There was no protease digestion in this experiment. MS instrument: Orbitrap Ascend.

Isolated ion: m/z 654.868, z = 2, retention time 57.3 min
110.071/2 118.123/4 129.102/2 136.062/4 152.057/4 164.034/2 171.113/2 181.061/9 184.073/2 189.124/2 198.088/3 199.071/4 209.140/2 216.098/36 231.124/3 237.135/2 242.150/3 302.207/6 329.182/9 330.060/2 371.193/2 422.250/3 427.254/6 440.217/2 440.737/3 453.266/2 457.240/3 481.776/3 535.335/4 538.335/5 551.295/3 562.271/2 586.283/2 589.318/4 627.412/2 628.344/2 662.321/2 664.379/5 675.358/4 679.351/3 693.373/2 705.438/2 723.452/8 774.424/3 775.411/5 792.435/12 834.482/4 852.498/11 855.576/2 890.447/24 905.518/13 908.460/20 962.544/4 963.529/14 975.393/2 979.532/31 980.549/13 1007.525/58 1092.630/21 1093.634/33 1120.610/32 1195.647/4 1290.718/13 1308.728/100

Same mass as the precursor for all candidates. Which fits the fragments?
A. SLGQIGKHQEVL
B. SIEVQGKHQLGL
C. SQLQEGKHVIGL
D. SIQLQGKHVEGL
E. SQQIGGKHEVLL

Candidate C: SQLQEGKHVIGL. Tally of matched b and y ions: 1 for A, 5 for B, 15 for C, 5 for D and 5 for E.

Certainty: 0.99
Annotated peaks: 189.124 (y2), 302.207 (y3), 538.335 (y5), 723.452 (y7), 852.498 (y8), 980.549 (y9), 1093.634 (y10), 216.098 (b2), 329.182 (b3), 457.240 (b4), 586.283 (b5), 908.460 (b8), 1007.525 (b9), 1120.610 (b10), 589.318 (b11^2), 171.113 (y2-H2O), 834.482 (y8-H2O), 962.544 (y9-H2O), 963.529 (y9-NH3), 481.776 (y9-H2O^2), 198.088 (b2-H2O), 199.071 (b2-NH3), 440.217 (b4-NH3), 890.447 (b8-H2O), 979.532 (a9), 1308.728 (p), 209.140 (int. HV-CO), 237.135 (int. HV), 242.150 (int. QL), 371.193 (int. LQE), 422.250 (int. GKHV), 110.071 (imm H)